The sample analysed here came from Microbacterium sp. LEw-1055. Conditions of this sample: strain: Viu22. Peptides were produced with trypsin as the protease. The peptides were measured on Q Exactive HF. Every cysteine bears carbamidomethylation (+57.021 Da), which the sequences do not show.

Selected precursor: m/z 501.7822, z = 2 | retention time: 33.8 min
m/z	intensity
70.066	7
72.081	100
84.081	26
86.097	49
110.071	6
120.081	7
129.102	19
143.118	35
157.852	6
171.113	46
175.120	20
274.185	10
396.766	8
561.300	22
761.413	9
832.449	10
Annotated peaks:
175.120: y(1) +R
274.185: y(2) +V
561.300: y(5) +ASE
761.413: y(7) +SL
832.449: y(8) +A
171.113: b(2) +VA
143.118: a(2)
72.081: Imm-V
86.097: Imm-L/I
Likeliest peptide: VAASLASEVR
Posterior probability: 0.99
Modified residues: none
Calculated mass: 1001.5506 Da
Matched intensity: 79%
Bond coverage: 5 of 9
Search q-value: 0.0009
Observed mass: 1001.550 Da
Stretches of unproven order: V1-A2, S4-L5, A6-E8